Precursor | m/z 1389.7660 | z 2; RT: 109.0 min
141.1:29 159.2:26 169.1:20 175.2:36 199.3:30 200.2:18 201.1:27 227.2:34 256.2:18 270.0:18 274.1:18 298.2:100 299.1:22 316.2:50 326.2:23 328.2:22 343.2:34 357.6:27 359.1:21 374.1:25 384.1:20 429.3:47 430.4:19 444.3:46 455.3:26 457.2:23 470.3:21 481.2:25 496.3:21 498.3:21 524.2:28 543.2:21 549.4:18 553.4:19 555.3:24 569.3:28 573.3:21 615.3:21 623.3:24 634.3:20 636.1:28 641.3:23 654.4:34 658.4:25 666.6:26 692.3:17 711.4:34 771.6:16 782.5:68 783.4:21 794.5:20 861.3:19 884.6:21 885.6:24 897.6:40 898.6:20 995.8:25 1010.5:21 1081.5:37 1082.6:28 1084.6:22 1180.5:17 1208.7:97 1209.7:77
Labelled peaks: 298.2 = b3-H2O, 1208.7 = y12, 1209.7 = y12 isotope, 782.5 = y8, 316.2 = b3, 429.3 = b4, 444.3 = y4, 897.6 = y9, 175.2 = y1 or a2, 654.4 = y6, 711.4 = y7, 884.6 = b8, 783.4 = y8 isotope, 1010.5 = b10-H2O or y10, 898.6 = y9 isotope
Potential peptides: {"TTLLIDNIGSLVTNDPTLDAGPLGVLR": "90%"}
Modified residues: none
Formula: C122H208N32O41
Precursor error: -0.0 ppm
Bond coverage: 9 of 26
Protein match: Imidazolonepropionase (hutI, A0QRN6)
Residues: 2-28
Measured neutral mass: 2777.517 Da
Order not fixed by the main ion series: T1-L3, I5-I8, G9-D15, P16-L18, P22-L23, G24-R27

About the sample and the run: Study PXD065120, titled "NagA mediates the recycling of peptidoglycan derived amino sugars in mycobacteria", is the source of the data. Sample from Mycolicibacterium smegmatis. Experimental condition: material: whole cells; medium: Middlebrook 7H9; time: mid-exponential phase (OD600 0.8); genotype: wild type. enzyme=trypsin. Which instrument? Orbitrap Fusion. Expect fragment mass errors of up to 0.5 m/z.